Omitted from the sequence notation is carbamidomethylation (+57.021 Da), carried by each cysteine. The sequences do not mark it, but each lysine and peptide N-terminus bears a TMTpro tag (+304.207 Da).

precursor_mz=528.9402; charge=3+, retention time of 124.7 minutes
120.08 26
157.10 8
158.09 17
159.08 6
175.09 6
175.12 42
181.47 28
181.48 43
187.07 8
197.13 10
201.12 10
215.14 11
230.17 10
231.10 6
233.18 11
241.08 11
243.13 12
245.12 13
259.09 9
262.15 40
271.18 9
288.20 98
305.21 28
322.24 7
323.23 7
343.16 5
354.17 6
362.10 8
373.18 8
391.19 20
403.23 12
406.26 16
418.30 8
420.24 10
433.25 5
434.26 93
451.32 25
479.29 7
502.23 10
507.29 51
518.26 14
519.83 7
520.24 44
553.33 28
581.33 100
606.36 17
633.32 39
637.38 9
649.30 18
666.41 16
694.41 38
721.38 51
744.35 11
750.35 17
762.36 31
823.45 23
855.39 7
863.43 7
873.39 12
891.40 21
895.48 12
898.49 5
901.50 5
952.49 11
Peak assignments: y1 175.12, y2 262.15, y3 391.19, y4 520.24, y5 633.32, y6 762.36, y7 891.40, b1 434.26, b2 581.33, b3 694.41, b4 823.45, b5 952.49, y1-NH3 158.09, y2-NH3 245.12, y3-H2O 373.18, y4-H2O 502.23, y6-H2O 744.35, y7-H2O 873.39, a1 406.26, a2 553.33, a3 666.41, int. LE-CO 215.14, int. EE-CO 231.10, int. EE-H2O 241.08, int. LE 243.13, int. EE 259.09, imm. F 120.08, whole tag 305.21
Call: EFLEELEESR
Posterior probability: 99%
Modifications: only the fixed ones
Monoisotopic mass: 1583.8004 Da
Precursor error: -1.0 ppm
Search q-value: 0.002
Protein's organism: Mus musculus
Order not shown by the fragments: none

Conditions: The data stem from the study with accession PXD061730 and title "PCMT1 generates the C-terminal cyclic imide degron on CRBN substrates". The study's record names Homo sapiens and Mus musculus. The study tests whether the enzyme PCMT1 forms the C-terminal cyclic imide degron recognised by cereblon (CRBN), and how PCMT1 and CRBN regulate substrates such as GLUL and PPA1. The deposited runs are high-pH fractions of one TMT-multiplexed proteome of hippocampus from wild-type and Crbn knockout mice, with 4 mice per genotype. Sample conditions: run type: fraction series; material: hippocampus; tmt channels: wild type and Crbn knockout mice (4 each); fraction: 7. enzyme=trypsin. Fragmentation by HCD; spectra measured on Orbitrap Eclipse.